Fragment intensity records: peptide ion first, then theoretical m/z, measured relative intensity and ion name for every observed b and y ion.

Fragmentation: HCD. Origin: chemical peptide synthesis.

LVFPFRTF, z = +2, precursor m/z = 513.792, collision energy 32
213.160 40 b2
334.182 48 y5++
360.228 2 b3
407.716 14 y6++
423.235 4 y3
570.303 18 y4
667.356 100 y5
814.425 80 y6
913.493 5 y7

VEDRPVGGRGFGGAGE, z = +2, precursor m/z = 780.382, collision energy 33
148.060 4 y1
205.082 11 y2
229.118 10 b2
276.119 3 y3
333.140 2 y4
344.145 3 b3
390.162 4 y5
483.759 8 b9++
500.246 26 b4
512.270 3 b10++
530.762 5 y12++
585.804 2 b11++
594.252 2 y7
608.813 100 y13++
614.315 3 b12++
642.826 2 b13++
666.326 88 y14++
678.344 2 b14++
696.367 5 b6
706.855 6 b15++
730.847 2 y15++
750.353 3 y8
753.389 2 b7
807.374 3 y9
810.410 2 b8
864.396 10 y10
963.464 3 y11
1060.517 35 y12

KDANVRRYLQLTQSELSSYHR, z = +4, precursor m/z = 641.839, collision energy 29
175.119 25 y1
238.124 2 y3++
281.640 8 y4++
312.178 8 y2
325.156 22 y5++
381.698 15 y6++
475.241 15 y3
486.944 8 b12+++
529.630 10 b13+++
558.641 12 b14+++
562.273 40 y4
601.655 20 b15+++
639.350 5 b16+++
649.305 100 y5
668.360 5 b17+++
729.912 12 b12++
762.389 35 y6
774.409 8 y19+++
793.942 25 b13++
812.751 2 y20+++
837.458 20 b14++
891.432 5 y7
901.979 80 b15++
958.521 10 b16++
978.464 8 y8

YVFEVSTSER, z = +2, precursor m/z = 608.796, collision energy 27
175.119 3 y1
263.139 44 b2
391.194 4 y3
410.207 7 b3
477.730 8 y8++
492.241 8 y4
539.250 10 b4
579.273 46 y5
638.318 2 b5
678.342 43 y6
807.384 31 y7
954.453 100 y8
1053.521 5 y9

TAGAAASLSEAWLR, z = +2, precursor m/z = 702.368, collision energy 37
173.092 54 b2
175.119 51 y1
230.114 100 b3
288.203 12 y2
301.151 27 b4
372.188 12 b5
443.225 2 b6
474.282 13 y3
545.319 40 y4
674.362 14 y5
761.394 57 y6
874.478 32 y7
961.510 80 y8
1032.547 67 y9
1103.584 51 y10
1174.621 8 y11
1231.643 27 y12
1302.680 1 y13

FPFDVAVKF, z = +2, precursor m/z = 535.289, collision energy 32
166.086 17 y1
245.128 29 b2
294.181 46 y2
392.197 4 b3
393.250 9 y3
452.750 3 b8++
461.755 100 y8++
464.287 10 y4
507.224 11 b4
563.355 11 y5
606.292 7 b5
677.329 20 b6
678.382 24 y6
776.398 8 b7
825.451 36 y7
904.493 2 b8
922.503 18 y8

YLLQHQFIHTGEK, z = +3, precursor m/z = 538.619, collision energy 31
147.113 14 y1
276.155 2 y2
277.155 45 b2
286.145 6 y5++
333.177 11 y3
342.687 1 y6++
390.239 3 b3
392.211 1 b6++
416.222 3 y7++
434.225 23 y4
480.251 3 y8++
518.297 1 b4
548.780 73 y9++
571.283 29 y5
590.817 2 b9++
612.810 10 y10++
641.341 2 b10++
655.356 4 b5
669.352 100 y11++
669.851 79 b11++
684.367 13 y6
725.894 39 y12++
734.373 5 b12++
783.415 3 b6
831.436 19 y7
930.483 5 b7
959.495 15 y8
1043.567 2 b8
1096.553 15 y9

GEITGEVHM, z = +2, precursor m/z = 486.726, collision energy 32
150.058 2 y1
187.071 60 b2
287.117 100 y2
300.155 9 b3
337.152 3 y6++
386.186 24 y3
393.694 2 y7++
401.203 11 b4
515.228 5 y4
572.250 60 y5
673.297 96 y6
786.381 26 y7